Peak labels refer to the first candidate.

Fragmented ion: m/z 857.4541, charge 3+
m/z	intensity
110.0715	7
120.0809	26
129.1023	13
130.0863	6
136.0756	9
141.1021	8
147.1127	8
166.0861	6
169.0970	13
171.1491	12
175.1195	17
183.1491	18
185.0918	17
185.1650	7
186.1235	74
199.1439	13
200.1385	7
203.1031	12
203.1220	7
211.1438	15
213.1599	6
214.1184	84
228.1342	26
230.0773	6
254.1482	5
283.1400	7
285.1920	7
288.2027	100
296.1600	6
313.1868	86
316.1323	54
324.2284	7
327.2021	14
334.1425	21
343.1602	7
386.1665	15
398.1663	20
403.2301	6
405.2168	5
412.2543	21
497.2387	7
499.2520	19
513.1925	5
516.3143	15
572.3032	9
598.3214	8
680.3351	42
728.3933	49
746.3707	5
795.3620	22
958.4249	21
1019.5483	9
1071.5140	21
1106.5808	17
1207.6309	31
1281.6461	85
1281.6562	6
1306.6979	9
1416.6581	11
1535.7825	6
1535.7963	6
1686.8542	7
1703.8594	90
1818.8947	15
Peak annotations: 175.1195 is y1 +R; 288.2027 is y2 +I; 403.2301 is y3 +D; 516.3143 is y4 +I; 728.3933 is y6 +PD; 1019.5483 is y8 +YK; 1106.5808 is y9 +S; 1207.6309 is y10 +T; 1306.6979 is y11 +V; 1535.7825 is y13 +ND; 1703.8594 is y15 +PA; 1818.8947 is y16 +D; 214.1184 is b2 +NV; 313.1868 is b3 +V; 412.2543 is b4 +V; 296.1600 is b3-NH3; 186.1235 is a2; 285.1920 is a3; 141.1021 is internal-PA-CO; 169.0970 is internal-PA; 171.1491 is internal-VV-CO; 185.1650 is internal-VI-CO; 199.1439 is internal-VV; 200.1385 is internal-IN-CO; 213.1599 is internal-VI; 228.1342 is internal-IN; 230.0773 is internal-ND; 283.1400 is internal-PAN; 327.2021 is internal-VIN; 343.1602 is internal-NLD; 398.1663 is internal-DPAN; 497.2387 is internal-PANDV; 136.0756 is Imm-Y
First choice: NVVVINLDPANDVTSYKPDIDIR
Probability correct: 99%
Other candidates: n/a
Elemental formula: C113H184N30O38 | Precursor mass error: +0.7 ppm | Bond coverage: 15 of 22 | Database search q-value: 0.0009 | Precursor neutral mass: 2569.340 Da

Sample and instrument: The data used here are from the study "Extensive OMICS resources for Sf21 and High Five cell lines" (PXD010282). The study covers Spodoptera frugiperda and Trichoplusia ni. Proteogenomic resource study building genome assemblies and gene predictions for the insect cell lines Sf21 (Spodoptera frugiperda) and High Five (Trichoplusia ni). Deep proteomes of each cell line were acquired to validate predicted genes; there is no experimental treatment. Sample conditions: strain: Sf21; material: cells; extract: tryptic peptides, high pH reversed-phase prefractionated; method: MaxQuant Andromeda peak list, HCD FTMS. Digestion enzyme: trypsin. Fragment peaks have been charge-reduced to 1+ wherever their charge could be determined.